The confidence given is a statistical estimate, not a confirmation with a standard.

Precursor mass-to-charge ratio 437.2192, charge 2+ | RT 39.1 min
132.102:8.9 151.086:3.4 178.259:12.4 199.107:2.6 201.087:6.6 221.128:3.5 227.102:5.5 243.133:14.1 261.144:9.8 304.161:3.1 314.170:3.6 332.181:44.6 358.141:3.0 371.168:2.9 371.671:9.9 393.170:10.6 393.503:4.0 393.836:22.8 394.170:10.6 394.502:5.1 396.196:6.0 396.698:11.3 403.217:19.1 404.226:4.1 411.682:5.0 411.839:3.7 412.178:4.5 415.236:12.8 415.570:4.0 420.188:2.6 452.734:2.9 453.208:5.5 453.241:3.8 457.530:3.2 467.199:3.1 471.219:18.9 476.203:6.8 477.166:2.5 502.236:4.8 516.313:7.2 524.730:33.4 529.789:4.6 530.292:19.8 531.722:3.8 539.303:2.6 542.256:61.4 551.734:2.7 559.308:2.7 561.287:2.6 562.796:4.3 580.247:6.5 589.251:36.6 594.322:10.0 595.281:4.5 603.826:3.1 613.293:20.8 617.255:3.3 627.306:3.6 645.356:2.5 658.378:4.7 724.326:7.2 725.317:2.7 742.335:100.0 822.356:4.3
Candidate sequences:
* SPQSAAAEL (70%)
* PSASQAAEL (25%)
Measured neutral mass: 872.424 Da
Assignments, taking the likeliest candidate:
132.102:8.9(y1) 151.086:3.4(?) 178.259:12.4(?) 199.107:2.6(?) 201.087:6.6(int. AE) 221.128:3.5(?) 227.102:5.5(?) 243.133:14.1(y2-H2O) 261.144:9.8(y2) 304.161:3.1(?) 314.170:3.6(y3-H2O) 332.181:44.6(y3) 358.141:3.0(?) 371.168:2.9(?) 371.671:9.9(?) 393.170:10.6(?) 393.503:4.0(?) 393.836:22.8(?) 394.170:10.6(?) 394.502:5.1(?) 396.196:6.0(?) 396.698:11.3(?) 403.217:19.1(y4) 404.226:4.1(?) 411.682:5.0(?) 411.839:3.7(?) 412.178:4.5(?) 415.236:12.8(?) 415.570:4.0(?) 420.188:2.6(?) 452.734:2.9(?) 453.208:5.5(b5-H2O) 453.241:3.8(?) 457.530:3.2(?) 467.199:3.1(?) 471.219:18.9(b5) 476.203:6.8(?) 477.166:2.5(?) 502.236:4.8(?) 516.313:7.2(?) 524.730:33.4(?) 529.789:4.6(?) 530.292:19.8(?) 531.722:3.8(?) 539.303:2.6(?) 542.256:61.4(b6) 551.734:2.7(?) 559.308:2.7(?) 561.287:2.6(y6) 562.796:4.3(?) 580.247:6.5(?) 589.251:36.6(?) 594.322:10.0(?) 595.281:4.5(b7-H2O) 603.826:3.1(?) 613.293:20.8(b7) 617.255:3.3(?) 627.306:3.6(?) 645.356:2.5(?) 658.378:4.7(?) 724.326:7.2(b8-H2O) 725.317:2.7(?) 742.335:100.0(b8) 822.356:4.3(?)

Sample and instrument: Species sampled: Homo sapiens. Sample conditions: material: brain tumor tissue; clinical group: medulloblastoma; extract: HLA class I immunoprecipitation (W6/32). No protease was added before measurement. Instrument and fragmentation method: Orbitrap Fusion Lumos, CID.